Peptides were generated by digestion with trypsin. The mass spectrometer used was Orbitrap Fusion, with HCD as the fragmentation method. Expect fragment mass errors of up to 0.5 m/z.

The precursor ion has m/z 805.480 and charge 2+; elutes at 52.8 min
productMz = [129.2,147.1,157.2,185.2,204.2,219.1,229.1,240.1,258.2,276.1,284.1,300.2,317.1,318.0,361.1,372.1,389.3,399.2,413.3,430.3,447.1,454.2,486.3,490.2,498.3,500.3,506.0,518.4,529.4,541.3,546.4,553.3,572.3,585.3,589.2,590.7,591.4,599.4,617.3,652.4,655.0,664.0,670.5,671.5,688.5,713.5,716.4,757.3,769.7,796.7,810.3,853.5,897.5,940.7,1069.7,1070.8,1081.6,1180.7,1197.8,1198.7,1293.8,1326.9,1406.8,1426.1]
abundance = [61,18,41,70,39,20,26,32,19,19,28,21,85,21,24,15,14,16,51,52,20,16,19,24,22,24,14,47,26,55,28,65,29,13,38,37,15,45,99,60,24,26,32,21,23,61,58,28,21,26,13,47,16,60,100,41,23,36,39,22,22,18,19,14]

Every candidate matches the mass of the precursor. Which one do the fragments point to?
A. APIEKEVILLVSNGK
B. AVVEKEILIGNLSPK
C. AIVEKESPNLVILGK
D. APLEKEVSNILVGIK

AIVEKESPNLVILGK, choice C. Matched b and y ions per candidate: 6 for A, 5 for B, 26 for C and 7 for D.

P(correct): 0.99
Peaks accounted for: y1-H2O 129.2 | y1 147.1 | a2 157.2 | b2 185.2 | y2 204.2 | b3 284.1 | y3-NH3 300.2 | y3 317.1 | b4 413.3 | y4 430.3 | y5 529.4 | b5 541.3 | y11^2 599.4 | b6-H2O 652.4 | y12-H2O^2 655.0 | y12^2 664.0 | b6 670.5 | y13^2 713.5 | b7 757.3 | p-H2O^2 796.7 | y8 853.5 | y9 940.7 | y10 1069.7 | y10+i 1070.8 | b10 1081.6 | b11 1180.7 | y11 1197.8 | y11+i 1198.7 | b12 1293.8 | y12 1326.9 | b13 1406.8